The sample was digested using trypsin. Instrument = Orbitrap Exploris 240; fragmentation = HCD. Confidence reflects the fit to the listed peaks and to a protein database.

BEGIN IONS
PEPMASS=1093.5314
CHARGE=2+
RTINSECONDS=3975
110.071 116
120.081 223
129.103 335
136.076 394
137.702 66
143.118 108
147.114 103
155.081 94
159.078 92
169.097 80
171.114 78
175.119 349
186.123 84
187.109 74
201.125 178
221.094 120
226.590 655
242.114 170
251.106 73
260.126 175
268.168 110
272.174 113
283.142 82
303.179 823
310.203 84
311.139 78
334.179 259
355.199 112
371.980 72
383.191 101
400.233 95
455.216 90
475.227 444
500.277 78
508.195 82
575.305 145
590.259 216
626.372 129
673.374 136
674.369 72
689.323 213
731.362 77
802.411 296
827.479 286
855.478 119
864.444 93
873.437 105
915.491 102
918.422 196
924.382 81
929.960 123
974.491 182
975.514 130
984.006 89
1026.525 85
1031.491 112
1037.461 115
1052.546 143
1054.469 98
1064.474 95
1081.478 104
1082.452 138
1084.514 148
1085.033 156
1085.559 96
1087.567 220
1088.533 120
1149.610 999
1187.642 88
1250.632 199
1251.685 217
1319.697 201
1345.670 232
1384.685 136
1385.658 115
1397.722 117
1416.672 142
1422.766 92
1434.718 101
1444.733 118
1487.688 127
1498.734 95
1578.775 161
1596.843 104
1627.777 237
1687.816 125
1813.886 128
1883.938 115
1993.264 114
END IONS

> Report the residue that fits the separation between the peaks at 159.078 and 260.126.
That is a gap of 101.048, so it matches threonine (T) (residue mass 101.048).

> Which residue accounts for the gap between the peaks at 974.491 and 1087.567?
Gap: 113.076 | Match: leucine or isoleucine (L/I) | Residue mass: 113.084

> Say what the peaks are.
imm(F) = 120.08, imm(Y) = 136.08, b(2) = 159.08, y(1) = 175.12, b(3)-H2O = 242.11, b(3) = 260.13, b(4)-H2O = 355.20, y(6) = 673.37, y(7) = 802.41, y(8) = 873.44, b(9)-H2O = 918.42, y(9) = 974.49, b(10)-H2O = 1081.48, p-H2O²⁺ = 1084.51, p-NH3²⁺ = 1085.03, y(10) = 1087.57, y(11) = 1250.63, b(13) = 1384.69, y(12) = 1397.72, y(14) = 1627.78, y(16) = 1813.89

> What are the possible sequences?
  SATISVDDFYLTAEGQAELR [99%]

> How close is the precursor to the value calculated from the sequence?
Since the calculated m/z is 1093.5342, the error works out to -2.6 ppm.

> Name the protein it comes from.
D-glycerate 3-kinase, chloroplastic (GLYK, Q944I4), residues 239 to 258 (not unique: other genes encoding it, 2).

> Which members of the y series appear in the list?
y1, y6, y7, y8, y9, y10, y11, y12, y14 and y16.

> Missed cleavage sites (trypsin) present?
It has none.